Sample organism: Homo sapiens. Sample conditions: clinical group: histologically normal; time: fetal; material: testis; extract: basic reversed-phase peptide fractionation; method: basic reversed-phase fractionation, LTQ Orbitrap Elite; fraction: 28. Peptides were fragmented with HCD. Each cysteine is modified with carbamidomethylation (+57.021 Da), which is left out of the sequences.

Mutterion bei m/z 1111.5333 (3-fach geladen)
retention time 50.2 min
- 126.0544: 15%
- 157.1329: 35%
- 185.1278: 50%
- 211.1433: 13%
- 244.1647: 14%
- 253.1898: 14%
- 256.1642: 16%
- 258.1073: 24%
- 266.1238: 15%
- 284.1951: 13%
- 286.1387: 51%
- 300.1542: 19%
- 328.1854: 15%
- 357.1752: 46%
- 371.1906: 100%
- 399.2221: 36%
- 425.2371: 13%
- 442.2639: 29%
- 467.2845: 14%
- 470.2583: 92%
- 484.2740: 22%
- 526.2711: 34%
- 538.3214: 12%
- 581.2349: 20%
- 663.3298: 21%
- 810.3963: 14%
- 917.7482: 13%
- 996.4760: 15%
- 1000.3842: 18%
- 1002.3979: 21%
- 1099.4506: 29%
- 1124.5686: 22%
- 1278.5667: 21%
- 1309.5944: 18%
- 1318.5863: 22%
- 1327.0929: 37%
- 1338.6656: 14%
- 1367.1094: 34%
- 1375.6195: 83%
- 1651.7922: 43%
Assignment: AIVDALPPPCESACTVPTDVDKWFHHQKN (firm, 99%)
Elemental formula: C147H222N40O45S2 | Matched intensity: 66% | Bond coverage: 14 of 28 | Observed mass: 3331.578 Da
Fragment assignments: 526.2711 [y4]; 663.3298 [y5]; 810.3963 [y6]; 996.4760 [y7]; 1124.5686 [y8]; 1338.6656 [y10]; 1651.7922 [y13]; 1278.5667 [y21^2]; 1327.0929 [y22^2]; 1375.6195 [y23^2]; 185.1278 [b2]; 284.1951 [b3]; 399.2221 [b4]; 470.2583 [b5]; 1318.5863 [y22-NH3^2]; 1367.1094 [y23-NH3^2]; 157.1329 [a2]; 442.2639 [a5]; 211.1433 [int(LP)]; 266.1238 [int(HQ)]; 286.1387 [int(VDA)]; 300.1542 [int(DAL)]; 328.1854 [int(IVD)]; 581.2349 [int(PPPCE)]